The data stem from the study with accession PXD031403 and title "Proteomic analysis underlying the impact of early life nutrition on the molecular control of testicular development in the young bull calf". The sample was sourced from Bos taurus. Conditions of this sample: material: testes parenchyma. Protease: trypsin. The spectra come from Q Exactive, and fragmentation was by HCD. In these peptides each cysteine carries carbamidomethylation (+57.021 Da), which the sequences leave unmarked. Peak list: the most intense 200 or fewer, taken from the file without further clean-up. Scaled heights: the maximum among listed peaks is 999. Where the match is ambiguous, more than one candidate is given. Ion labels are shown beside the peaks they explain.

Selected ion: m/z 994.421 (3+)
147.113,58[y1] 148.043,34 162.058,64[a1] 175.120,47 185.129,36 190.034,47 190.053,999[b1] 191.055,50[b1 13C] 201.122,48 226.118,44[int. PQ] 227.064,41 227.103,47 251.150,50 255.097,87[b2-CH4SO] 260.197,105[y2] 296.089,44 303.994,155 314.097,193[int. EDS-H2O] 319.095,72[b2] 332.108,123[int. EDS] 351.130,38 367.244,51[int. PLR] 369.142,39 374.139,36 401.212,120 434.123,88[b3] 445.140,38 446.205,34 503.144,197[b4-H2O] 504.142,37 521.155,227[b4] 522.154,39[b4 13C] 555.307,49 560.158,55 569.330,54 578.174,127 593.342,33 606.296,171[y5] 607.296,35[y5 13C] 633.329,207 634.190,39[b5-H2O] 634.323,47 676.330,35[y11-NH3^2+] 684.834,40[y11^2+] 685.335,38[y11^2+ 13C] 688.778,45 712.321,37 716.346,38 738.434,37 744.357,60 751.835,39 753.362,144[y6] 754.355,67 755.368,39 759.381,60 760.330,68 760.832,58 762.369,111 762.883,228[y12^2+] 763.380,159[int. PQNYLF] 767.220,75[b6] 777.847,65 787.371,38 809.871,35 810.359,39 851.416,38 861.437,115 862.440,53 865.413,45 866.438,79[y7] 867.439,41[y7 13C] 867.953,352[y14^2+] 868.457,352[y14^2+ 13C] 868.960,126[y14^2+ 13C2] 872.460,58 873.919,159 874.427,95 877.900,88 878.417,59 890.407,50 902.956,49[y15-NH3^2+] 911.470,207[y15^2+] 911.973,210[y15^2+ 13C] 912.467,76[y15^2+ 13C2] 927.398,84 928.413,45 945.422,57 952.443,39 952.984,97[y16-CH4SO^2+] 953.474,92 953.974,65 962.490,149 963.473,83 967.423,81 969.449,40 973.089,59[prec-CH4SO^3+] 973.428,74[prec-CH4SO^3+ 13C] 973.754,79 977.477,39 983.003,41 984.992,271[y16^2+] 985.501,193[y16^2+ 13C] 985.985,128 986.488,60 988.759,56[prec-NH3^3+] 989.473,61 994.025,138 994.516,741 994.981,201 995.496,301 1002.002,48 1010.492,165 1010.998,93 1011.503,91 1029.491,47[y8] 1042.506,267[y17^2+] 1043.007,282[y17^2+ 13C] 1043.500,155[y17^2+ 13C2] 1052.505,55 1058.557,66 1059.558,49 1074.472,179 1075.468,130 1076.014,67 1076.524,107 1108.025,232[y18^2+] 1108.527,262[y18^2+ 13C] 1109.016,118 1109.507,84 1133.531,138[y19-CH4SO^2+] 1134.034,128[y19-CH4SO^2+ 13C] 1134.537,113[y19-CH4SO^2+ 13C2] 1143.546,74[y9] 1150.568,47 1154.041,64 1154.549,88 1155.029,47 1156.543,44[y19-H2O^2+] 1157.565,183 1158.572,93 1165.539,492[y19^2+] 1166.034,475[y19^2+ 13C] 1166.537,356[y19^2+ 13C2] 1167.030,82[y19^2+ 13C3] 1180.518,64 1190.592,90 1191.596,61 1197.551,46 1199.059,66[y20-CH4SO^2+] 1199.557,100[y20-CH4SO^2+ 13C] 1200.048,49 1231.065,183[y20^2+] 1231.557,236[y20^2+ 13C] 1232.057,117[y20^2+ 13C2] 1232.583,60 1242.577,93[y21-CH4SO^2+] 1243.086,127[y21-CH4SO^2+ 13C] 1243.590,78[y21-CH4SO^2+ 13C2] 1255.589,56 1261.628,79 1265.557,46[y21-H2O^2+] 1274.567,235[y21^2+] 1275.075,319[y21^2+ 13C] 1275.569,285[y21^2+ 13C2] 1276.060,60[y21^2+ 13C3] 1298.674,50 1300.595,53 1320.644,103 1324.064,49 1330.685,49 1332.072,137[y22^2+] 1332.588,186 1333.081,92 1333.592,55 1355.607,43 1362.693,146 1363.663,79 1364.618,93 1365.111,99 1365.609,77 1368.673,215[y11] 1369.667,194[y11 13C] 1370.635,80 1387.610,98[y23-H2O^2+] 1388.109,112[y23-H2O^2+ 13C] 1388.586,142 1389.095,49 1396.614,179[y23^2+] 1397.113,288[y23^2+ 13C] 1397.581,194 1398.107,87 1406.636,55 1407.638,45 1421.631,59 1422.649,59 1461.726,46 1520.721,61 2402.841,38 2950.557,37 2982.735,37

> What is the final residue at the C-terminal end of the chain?
That is lysine (K).

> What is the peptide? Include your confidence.
(+42.01)-M(+15.99)EDSMDMDM(+15.99)SPLRPQNYLFGCELK - 98%

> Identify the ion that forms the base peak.
The peak at m/z 190.053 is assigned to b1, which represents the first residue (M), charge 1+.

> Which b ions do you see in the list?
b1, b2, b3, b4 and b6.